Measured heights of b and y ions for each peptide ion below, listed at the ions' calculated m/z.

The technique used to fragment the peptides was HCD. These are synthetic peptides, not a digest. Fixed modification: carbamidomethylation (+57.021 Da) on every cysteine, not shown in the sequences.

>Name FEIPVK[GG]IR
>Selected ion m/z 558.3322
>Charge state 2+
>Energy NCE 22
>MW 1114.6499
                  MZ    RelativeIntensity                label
             175.119                   10                   y1
             277.118                  669                   b2
             288.203                   10                   y2
             363.735                  260                y5^2+
             390.202                  270                   b3
             420.277                  250                y6^2+
             629.409                   20                   y4
             726.462                  999                   y5
             839.546                  140                   y6

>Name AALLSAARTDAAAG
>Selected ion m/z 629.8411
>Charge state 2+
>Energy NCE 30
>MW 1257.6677
                  MZ    RelativeIntensity                label
             143.081                  220                   b2
             218.114                  200                   y3
             256.166                  999                   b3
             289.151                   90                   y4
             369.250                  160                   b4
             456.282                   50                   b5
             485.769                  190               b10^2+
             521.288                  100               b11^2+
             732.363                   80                   y8
             803.401                  190                   y9
             890.433                  779                  y10
             970.532                  230                  b10
            1003.517                  340                  y11
            1041.569                  350                  b11
            1116.601                   70                  y12

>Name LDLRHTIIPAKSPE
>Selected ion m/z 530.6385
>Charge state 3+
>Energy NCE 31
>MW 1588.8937
                  MZ    RelativeIntensity                label
             148.060                   40                   y1
             229.118                   30                   b2
             245.113                  380                   y2
             314.669                  629                y6^2+
             318.185                   50                b5^2+
             332.145                  140                   y3
             368.709                  649                b6^2+
             371.211                   60                y7^2+
             425.251                  669                b7^2+
             460.240                   80                   y4
             481.793                  240                b8^2+
             498.303                   50                   b4
             530.319                   60                b9^2+
             531.277                  140                   y5
             565.838                   10               b10^2+
             628.330                  999                   y6
             629.885                   10               b11^2+
             635.362                   90                   b5
             673.401                   80               b12^2+
             681.399                   20               y12^2+
             736.410                  170                   b6
             738.912                   20               y13^2+
             741.414                  150                   y7
             849.494                  260                   b7
             962.578                  130                   b8

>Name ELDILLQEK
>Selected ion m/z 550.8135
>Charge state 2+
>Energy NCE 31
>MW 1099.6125
                  MZ    RelativeIntensity                label
             147.113                   50                   y1
             243.134                   80                   b2
             276.155                  180                   y2
             358.161                  100                   b3
             372.237                   20                y6^2+
             404.214                  220                   y3
             471.245                   40                   b4
             517.298                  629                   y4
             630.382                  999                   y5
             743.466                  240                   y6
             858.493                  629                   y7
             971.577                   30                   y8

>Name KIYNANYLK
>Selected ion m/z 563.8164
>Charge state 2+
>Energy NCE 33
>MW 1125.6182
                  MZ    RelativeIntensity                label
             147.113                  225                   y1
             242.186                  107                   b2
             260.197                  118                   y2
             352.690                   11                b6^2+
             405.250                   32                   b3
             423.260                  107                   y3
             434.222                   11                b7^2+
             519.293                   11                   b4
             537.303                   97                   y4
             590.330                   64                   b5
             608.340                  129                   y5
             704.373                  161                   b6
             722.383                  183                   y6
             867.436                  172                   b7
             885.446                  999                   y7
             980.520                   54                   b8
             998.531                  376                   y8

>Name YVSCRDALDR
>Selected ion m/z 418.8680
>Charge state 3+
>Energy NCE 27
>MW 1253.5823
                  MZ    RelativeIntensity                label
             175.119                   70                   y1
             263.139                   30                   b2
             453.217                   20                y7^2+
             474.267                   30                   y4
             496.733                  999                y8^2+
             546.267                  310                y9^2+
             589.294                   10                   y5

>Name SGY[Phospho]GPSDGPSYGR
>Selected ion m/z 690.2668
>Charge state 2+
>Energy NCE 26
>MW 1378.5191
                  MZ    RelativeIntensity                label
             145.061                   30                   b2
             175.119                   60                   y1
             232.140                  370                   y2
             388.090                  879                   b3
             395.204                  160                   y3
             445.112                  559                   b4
             468.215                  190                y9^2+
             482.236                   50                   y4
             496.725                  160               y10^2+
             542.165                   50                   b5
             579.289                  290                   y5
             618.240                  320               y11^2+
             629.197                  110                   b6
             636.310                  949                   y6
             646.751                  190               y12^2+
             744.224                  320                   b7
             751.337                  340                   y7
             801.245                   70                   b8
             838.369                  150                   y8
             898.298                   10                   b9
             935.422                  629                   y9
             985.330                   30                  b10
             992.443                  999                  y10
            1148.393                   60                  b11
            1205.415                   10                  b12
            1235.473                   30                  y11

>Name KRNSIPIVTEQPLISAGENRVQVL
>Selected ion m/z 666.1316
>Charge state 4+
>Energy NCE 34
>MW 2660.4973
                  MZ    RelativeIntensity                label
             132.102                  200                   y1
             231.170                  140                   y2
             300.185                   20                b5^2+
             348.711                   30                b6^2+
             359.229                   20                   y3
             405.253                   60                b7^2+
             422.910                   50               b11^3+
             454.787                  100                b8^2+
             486.278                   10                   b4
             505.311                  100                b9^2+
             569.833                  220               b10^2+
             599.362                  150                   b5
             614.398                   10                   y5
             633.862                  999               b11^2+
             682.388                  110               b12^2+
             696.415                   50                   b6
             728.441                   80                   y6
             735.410                   20               b20^3+
             738.930                  180               b13^2+
             795.472                   30               b14^2+
             809.499                   70                   b7
             838.988                   10               b15^2+
             857.484                   60                   y7
             877.476                   20               y16^2+
             908.568                   70                   b8
             914.505                  240                   y8
             985.543                   70                   y9
            1072.575                  190                  y10
            1138.658                   40                  b10
            1185.659                   60                  y11
            1266.716                   40                  b11

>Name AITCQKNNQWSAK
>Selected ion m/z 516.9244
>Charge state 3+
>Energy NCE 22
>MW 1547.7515
                  MZ    RelativeIntensity                label
             185.128                  130                   b2
             286.176                   20                   b3
             491.261                   20                   y4
             552.283                   20                y9^2+
             632.299                  100               y10^2+
             682.822                  999               y11^2+
             739.364                   20               y12^2+